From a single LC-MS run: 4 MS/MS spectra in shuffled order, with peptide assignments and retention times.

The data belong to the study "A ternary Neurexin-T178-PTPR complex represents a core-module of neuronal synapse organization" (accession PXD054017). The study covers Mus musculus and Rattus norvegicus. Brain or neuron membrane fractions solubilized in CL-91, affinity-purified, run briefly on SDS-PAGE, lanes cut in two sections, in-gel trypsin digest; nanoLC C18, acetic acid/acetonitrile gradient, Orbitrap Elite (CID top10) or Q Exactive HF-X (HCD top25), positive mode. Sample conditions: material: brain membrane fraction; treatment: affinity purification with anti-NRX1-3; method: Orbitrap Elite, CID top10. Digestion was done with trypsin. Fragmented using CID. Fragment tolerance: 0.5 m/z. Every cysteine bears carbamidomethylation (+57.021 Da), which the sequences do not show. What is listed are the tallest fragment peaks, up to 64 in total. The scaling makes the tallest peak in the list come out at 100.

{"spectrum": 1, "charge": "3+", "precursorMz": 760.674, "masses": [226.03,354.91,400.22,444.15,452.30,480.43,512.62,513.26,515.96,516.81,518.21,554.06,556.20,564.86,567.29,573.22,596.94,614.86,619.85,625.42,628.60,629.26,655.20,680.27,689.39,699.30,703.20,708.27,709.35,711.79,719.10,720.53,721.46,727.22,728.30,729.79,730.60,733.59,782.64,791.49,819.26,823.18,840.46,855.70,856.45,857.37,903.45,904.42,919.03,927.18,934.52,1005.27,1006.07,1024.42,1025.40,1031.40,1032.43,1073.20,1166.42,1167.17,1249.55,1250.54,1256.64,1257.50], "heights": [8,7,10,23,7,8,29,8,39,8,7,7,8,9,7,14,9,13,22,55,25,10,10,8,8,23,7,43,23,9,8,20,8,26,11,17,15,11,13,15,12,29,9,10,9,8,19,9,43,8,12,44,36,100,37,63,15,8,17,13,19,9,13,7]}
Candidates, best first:
1. DRTAPSAGM[Oxidation]QPQPSLCSSAM[Oxidation]R (near certain, 99%)
Interpreted peaks:
mz,ion
444.15,b4+
452.30,b9++
515.96,b10++
556.20,b11-NH3++ or b11-H2O++
564.86,b11++
567.29,y5+
619.85,b12-H2O++
625.42,y11++
629.26,b12++
680.27,y12-H2O++
689.39,y12++
699.30,b7+
711.79,b14-H2O++
727.22,y6+
728.30,y6+ isotope
791.49,y14++
840.46,y7+
903.45,b9+
904.42,b9+ isotope
919.03,y17++
1005.27,y19++
1024.42,y9+
1025.40,y9+ isotope
1031.40,b10+
1032.43,b10+ isotope
1249.55,y11+
1250.54,y11+ isotope
1256.64,b12+
1257.50,b12+ isotope
RT (min): 31.9

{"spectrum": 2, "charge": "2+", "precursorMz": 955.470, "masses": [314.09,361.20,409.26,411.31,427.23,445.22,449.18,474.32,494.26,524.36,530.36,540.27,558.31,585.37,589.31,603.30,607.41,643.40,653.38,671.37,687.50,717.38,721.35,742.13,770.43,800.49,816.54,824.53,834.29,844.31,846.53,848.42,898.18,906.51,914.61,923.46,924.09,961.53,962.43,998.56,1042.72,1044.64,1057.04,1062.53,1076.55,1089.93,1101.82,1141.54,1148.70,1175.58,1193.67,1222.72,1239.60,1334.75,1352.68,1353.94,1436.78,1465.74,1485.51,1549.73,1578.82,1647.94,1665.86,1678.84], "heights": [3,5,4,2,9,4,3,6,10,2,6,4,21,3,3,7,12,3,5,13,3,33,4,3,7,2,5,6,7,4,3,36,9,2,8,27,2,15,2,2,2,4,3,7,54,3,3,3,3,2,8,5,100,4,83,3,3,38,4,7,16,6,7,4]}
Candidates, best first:
1. M[Oxidation]PSLIIYDIMNELEGR (near certain, 99%)
Interpreted peaks:
mz,ion
314.09,b3-H2O+
361.20,y3+
427.23,b4-H2O+
445.22,b4+
474.32,y4+
530.36,a5+
540.27,b5-H2O+
558.31,b5+
585.37,y5-H2O+
603.30,y5+
643.40,a6+
653.38,b6-H2O+
671.37,b6+
717.38,y6+
816.54,b7-H2O+
848.42,y7+
961.53,y8+
962.43,y8+ isotope
1044.64,b9-H2O+
1062.53,b9+
1076.55,y9+
1175.58,b10-H2O+
1193.67,b10+
1239.60,y10+
1334.75,y11-H2O+
1352.68,y11+
1436.78,b12+
1465.74,y12+
1549.73,b13+
1578.82,y13+
1647.94,y14-H2O+
1665.86,y14+
1678.84,b14+
RT (min): 74.7

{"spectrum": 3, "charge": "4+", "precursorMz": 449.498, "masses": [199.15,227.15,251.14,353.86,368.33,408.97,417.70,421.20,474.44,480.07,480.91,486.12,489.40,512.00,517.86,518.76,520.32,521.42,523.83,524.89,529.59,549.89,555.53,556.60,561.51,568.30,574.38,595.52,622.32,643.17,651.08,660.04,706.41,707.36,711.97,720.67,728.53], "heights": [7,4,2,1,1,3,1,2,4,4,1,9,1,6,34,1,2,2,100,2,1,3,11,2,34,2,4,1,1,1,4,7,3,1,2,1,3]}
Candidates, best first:
1. LLLHENQLQWVHHK (near certain, 99%)
Interpreted peaks:
mz,ion
199.15,a2+
227.15,b2+
474.44,y7++
486.12,y11+++
517.86,y12-H2O+++
523.83,y12+++
555.53,y13-H2O+++
561.51,y13+++
660.04,y10++
706.41,y5+
707.36,y5+ isotope
728.53,y11++
RT (min): 44.6

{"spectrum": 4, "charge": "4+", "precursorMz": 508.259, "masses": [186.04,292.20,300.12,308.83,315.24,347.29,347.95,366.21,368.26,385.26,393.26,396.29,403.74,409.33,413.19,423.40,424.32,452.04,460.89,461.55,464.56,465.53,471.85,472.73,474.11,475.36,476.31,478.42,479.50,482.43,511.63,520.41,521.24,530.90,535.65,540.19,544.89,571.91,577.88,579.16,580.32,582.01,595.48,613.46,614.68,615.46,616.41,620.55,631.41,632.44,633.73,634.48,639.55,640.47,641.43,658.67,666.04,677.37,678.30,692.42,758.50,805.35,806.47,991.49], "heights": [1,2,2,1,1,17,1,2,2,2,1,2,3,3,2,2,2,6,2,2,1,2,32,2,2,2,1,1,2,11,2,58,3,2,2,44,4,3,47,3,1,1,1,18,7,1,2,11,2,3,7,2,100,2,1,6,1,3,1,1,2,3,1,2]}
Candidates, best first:
1. GGGQITYKWPPNDRPSTR (near certain, 99%)
Interpreted peaks:
mz,ion
347.29,y9+++
396.29,b5-NH3+
409.33,y10+++
423.40,y7++
452.04,y11+++
471.85,y8++
520.41,y9++
540.19,y13+++
544.89,b10++
577.88,y14+++
613.46,y10++
616.41,y5+
620.55,y15+++
639.55,y16+++
658.67,y17+++
805.35,b8+
806.47,b8+ isotope
991.49,b9+
RT (min): 42.0